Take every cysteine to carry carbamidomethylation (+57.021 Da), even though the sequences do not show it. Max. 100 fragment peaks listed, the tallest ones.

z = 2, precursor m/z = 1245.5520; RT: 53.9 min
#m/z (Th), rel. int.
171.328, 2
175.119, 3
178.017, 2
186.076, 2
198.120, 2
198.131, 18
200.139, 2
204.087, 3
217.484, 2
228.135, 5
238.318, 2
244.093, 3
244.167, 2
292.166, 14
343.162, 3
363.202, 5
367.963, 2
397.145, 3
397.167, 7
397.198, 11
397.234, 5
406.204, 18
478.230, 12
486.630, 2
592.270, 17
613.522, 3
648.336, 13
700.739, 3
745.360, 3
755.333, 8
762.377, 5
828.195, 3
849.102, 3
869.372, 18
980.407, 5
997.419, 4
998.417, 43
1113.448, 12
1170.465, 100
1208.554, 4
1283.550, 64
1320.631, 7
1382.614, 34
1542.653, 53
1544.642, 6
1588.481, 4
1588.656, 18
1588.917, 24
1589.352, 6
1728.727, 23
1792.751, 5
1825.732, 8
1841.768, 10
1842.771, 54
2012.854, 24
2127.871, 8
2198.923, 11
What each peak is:
  175.119 y1+ +R
  406.204 y4+ +GSS
  592.270 y6+ +GE
  755.333 y7+ +Y
  869.372 y8+ +N
  998.417 y9+ +E
  1113.448 y10+ +D
  1170.465 y11+ +G
  1283.550 y12+ +I
  1382.614 y13+ +V
  1542.653 y14+ +C
  1728.727 y15+ +W
  1842.771 y16+ +N
  2012.854 y18+ +GI
  2127.871 y19+ +D
  2198.923 y20+ +A
  292.166 b2+ +YK
  363.202 b3+ +A
  478.230 b4+ +D
  648.336 b6+ +GI
  762.377 b7+ +N
  1320.631 b11+
  980.407 y9-H2O+
  1825.732 y16-NH3+
  745.360 b7-NH3+
  200.139 int(KA)
  228.135 int(IN)
  244.093 int(EN)
ID: YKADGINWCVIGDENYGEGSSR
Certainty: very high
Molecular formula: C106H156N30O38S
Calculated mass: 2489.0918 Da
Explained intensity: 78%
Bonds covered: 16 of 21
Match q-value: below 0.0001
Source protein: Aconitate hydratase, mitochondrial (A0A3Q0KGR3)
Position in protein: 644-665
Taxon: Schistosoma mansoni
Observed mass: 2489.089 Da
Order not fixed by the main ion series: Y1-K2, G5-I6, G17-E18, G19-S21

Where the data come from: Sample from Schistosoma mansoni. The proteins underwent trypsin digestion.